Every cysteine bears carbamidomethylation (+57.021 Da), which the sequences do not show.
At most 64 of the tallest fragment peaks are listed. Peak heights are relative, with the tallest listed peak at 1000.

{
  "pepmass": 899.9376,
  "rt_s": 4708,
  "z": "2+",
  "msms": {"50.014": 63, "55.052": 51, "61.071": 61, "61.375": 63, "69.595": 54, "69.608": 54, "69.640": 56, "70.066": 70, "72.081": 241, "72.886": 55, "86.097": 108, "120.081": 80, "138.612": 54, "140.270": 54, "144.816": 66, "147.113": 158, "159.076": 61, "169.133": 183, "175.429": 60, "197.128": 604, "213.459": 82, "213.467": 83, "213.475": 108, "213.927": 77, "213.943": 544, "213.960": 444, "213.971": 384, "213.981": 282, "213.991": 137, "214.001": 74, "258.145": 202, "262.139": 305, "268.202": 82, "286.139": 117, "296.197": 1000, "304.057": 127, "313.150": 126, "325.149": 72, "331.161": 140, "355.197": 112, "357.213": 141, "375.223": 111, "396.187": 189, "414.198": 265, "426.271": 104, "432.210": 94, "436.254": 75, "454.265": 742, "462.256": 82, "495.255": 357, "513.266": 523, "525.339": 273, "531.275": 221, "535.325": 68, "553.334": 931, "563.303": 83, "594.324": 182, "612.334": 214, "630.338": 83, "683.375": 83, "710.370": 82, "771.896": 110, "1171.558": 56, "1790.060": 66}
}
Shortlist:
- ATGTTVVADTGDFTSIDK - 0.99
Modifications: none | Calculated monoisotopic mass: 1797.8632 Da | Mass error: -1.4 ppm | Intensity explained: 28% | Protein's organism: Cryptococcus neoformans | Residues the ladder does not order: A1-T4, A8-D12
Identified fragments: imm(V) (72.081) | imm(L/I) (86.097) | imm(F) (120.081) | y1 (147.113) | y2 (262.139) | internal-VAD (286.139) | b4-H2O (313.150) | b4 (331.161) | y3-H2O (357.213) | y3 (375.223) | b5-H2O (414.198) | b5 (432.210) | y4 (462.256) | b6-H2O (513.266) | b6 (531.275) | y5 (563.303) | b7-H2O (612.334) | b7 (630.338) | b8-H2O (683.375) | y6 (710.370)
Likely interfering peptide: TGVPVVPGTPGPVESYDK, charge 2, m/z 899.96; its peaks: b2 (159.076) | b3 (258.145) | b4 (355.197) | b5 (454.265) | b6 (553.334)

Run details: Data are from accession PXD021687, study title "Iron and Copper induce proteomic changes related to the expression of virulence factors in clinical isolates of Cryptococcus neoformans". Organism(s): Cryptococcus neoformans VNI. Recorded for this sample: strain: clinical isolate 2807 (VNI); material: cytoplasmic protein extract of yeast cells; medium: minimal medium. Proteolysis was carried out with trypsin. For these measurements the instrument was Q Exactive HF.